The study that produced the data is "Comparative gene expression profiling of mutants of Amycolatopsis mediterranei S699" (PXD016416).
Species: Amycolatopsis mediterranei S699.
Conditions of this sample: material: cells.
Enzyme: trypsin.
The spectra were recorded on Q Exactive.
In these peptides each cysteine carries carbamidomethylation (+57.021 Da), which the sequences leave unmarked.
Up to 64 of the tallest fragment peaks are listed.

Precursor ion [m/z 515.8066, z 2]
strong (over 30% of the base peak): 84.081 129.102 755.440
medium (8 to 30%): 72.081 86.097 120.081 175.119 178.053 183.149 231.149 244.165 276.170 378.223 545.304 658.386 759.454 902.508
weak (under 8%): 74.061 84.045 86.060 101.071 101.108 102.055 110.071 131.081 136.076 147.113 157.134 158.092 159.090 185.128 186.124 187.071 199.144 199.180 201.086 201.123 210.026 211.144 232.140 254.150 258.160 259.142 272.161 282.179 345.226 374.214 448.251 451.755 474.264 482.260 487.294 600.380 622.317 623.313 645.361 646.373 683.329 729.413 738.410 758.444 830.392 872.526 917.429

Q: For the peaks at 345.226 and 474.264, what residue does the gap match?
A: Gap of 129.038 observed, consistent with residue mass 129.043 for glutamate (E).

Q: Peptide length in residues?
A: A total of 9 residues.

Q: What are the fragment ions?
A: [(175.119, "y1"), (345.226, "y3"), (474.264, "y4"), (545.304, "y5"), (658.386, "y6"), (755.440, "y7"), (378.223, "y7^2"), (902.508, "y8"), (451.755, "y8^2"), (276.170, "b2"), (158.092, "y1-17"), (738.410, "y7-17"), (258.160, "b2-18"), (259.142, "b2-17"), (101.108, "a1"), (157.134, "LA-28 internal"), (183.149, "PL-28 internal"), (185.128, "LA internal"), (201.086, "AE internal"), (211.144, "PL internal"), (282.179, "PLA internal"), (482.260, "PLAEA internal"), (72.081, "imm V"), (84.045, "imm E-18"), (84.081, "imm K-17"), (86.097, "imm L/I"), (102.055, "imm E"), (120.081, "imm F")]

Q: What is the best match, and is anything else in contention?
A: KFPLAEAVR (99%)